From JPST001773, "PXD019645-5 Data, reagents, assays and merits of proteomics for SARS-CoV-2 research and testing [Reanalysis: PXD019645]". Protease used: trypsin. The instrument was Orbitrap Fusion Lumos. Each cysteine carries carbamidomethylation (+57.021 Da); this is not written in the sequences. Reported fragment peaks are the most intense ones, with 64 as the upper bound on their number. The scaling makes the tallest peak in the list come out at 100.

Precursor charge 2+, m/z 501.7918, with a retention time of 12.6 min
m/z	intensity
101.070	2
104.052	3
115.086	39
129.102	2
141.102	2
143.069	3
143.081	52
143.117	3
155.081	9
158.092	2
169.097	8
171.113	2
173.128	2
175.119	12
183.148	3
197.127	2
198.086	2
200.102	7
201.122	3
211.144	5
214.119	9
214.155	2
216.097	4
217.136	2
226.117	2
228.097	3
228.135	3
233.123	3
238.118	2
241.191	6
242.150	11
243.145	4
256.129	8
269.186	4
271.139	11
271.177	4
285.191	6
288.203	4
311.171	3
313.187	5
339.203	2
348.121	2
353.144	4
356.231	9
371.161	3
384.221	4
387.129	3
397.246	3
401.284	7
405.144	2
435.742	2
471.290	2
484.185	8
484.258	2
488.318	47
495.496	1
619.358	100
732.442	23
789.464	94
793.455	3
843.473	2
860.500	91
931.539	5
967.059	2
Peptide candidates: {"AAAGLMSLLR": "99%"}
Modifications: none
Calculated mass: 1001.5692 Da
Precursor mass error: -0.1 ppm
Matched intensity: 82%
Neutral mass: 1001.569 Da
Order not shown by the fragments: none
Annotation: 619.358 y5; 789.464 y7; 860.500 y8; 143.081 b2; 488.318 y4; 115.086 a2; 732.442 y6; 175.119 y1; 242.150 int. AGL; 271.139 b4; 214.119 b3; 356.231 a5; 200.102 int. AAG; 401.284 y3; 313.187 int. AAGL; 931.539 y9; 288.203 y2; 271.177 y2-NH3; 243.145 a4; 384.221 b5; 143.117 int. GL-CO; 201.122 int. SL; 104.052 M immonium; 471.290 y4-NH3; 171.113 int. GL; 173.128 int. SL-CO; 158.092 y1-NH3; 843.473 y8-NH3